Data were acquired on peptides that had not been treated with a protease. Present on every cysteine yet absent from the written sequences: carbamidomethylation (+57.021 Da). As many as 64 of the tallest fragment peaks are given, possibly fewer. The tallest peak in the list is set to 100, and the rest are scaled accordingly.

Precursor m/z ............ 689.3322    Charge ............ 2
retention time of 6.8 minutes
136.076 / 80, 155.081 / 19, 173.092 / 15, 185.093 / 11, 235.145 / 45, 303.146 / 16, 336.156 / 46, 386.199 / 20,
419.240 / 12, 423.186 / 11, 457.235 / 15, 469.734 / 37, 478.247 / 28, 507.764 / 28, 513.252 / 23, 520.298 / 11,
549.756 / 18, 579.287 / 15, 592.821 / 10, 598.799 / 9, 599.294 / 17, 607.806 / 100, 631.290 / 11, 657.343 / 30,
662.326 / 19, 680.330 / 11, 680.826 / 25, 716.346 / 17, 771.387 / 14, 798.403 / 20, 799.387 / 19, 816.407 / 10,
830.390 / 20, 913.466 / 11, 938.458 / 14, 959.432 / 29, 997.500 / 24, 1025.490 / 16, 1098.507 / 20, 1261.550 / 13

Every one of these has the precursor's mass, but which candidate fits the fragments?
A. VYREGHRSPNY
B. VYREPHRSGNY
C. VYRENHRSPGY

Final answer: C, VYRENHRSPGY. Matched ions (b and y): 4 for A, 4 for B and 11 for C.

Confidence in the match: probable
Annotation: {"136.076": "Y immonium", "155.081": "internal PG", "185.093": "internal SP", "235.145": "a2", "336.156": "y3", "419.240": "b3", "423.186": "y4", "469.734": "b7-NH3²⁺", "478.247": "b7²⁺", "513.252": "b8-NH3²⁺", "549.756": "y9-NH3²⁺", "579.287": "y5", "598.799": "b10²⁺", "631.290": "y10-NH3²⁺", "662.326": "b5", "680.330": "parent-H2O²⁺", "680.826": "parent-NH3²⁺", "716.346": "y6", "771.387": "a6", "799.387": "b6", "830.390": "y7", "938.458": "b7-NH3", "959.432": "y8", "1025.490": "b8-NH3", "1098.507": "y9-NH3"}